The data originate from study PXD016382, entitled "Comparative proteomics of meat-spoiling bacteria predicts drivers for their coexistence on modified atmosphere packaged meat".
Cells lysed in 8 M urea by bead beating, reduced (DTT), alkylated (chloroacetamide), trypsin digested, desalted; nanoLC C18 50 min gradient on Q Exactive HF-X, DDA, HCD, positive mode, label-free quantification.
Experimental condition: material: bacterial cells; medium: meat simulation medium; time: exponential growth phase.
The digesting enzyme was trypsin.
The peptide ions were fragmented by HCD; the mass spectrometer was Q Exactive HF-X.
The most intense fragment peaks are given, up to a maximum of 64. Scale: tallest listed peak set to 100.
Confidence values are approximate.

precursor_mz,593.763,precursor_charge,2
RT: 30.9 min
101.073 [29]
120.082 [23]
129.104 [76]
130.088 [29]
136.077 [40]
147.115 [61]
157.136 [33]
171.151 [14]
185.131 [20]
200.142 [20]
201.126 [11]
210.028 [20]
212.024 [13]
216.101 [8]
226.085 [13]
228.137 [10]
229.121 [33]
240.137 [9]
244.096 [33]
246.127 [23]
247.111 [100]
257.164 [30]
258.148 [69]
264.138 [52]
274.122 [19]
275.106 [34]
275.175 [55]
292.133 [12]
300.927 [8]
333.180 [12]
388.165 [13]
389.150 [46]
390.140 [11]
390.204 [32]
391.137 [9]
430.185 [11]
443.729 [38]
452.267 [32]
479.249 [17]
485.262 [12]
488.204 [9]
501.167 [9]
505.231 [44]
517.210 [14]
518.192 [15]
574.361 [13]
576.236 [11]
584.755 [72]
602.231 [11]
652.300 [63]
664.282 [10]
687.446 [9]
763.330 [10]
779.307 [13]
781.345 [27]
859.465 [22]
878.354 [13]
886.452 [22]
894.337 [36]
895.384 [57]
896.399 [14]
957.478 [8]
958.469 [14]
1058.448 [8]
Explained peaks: {"y1 +K": 147.115, "y2 +Q": 275.175, "y3 +D": 390.204, "y4 +D": 505.231, "y5 +F": 652.300, "y6 +E": 781.345, "y7 +N": 895.384, "y8 +Y": 1058.448, "b2 +QY": 292.133, "y1-H2O": 129.104, "y1-NH3": 130.088, "y2-H2O": 257.164, "y2-NH3": 258.148, "y4-NH3": 488.204, "y6-H2O": 763.330, "y7-NH3": 878.354, "b2-H2O": 274.122, "b2-NH3": 275.106, "b3-H2O": 388.165, "b3-NH3": 389.150, "b4-H2O": 517.210, "b4-NH3": 518.192, "b5-H2O": 664.282, "b6-H2O": 779.307, "b7-H2O": 894.337, "a1": 101.073, "a2": 264.138, "precursor-H2O^2": 584.755, "internal-NE-CO": 216.101, "internal-NE-H2O": 226.085, "internal-NE": 244.096, "imm. F": 120.082, "imm. Y": 136.077}
Peptide matches:
1. QYNEFDDQK 0.99
Mods: none
Chemical formula: C51H71N13O20
Calculated monoisotopic mass: 1185.4938 Da
Intensity explained: 64%
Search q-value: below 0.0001
Stretches of unproven order: none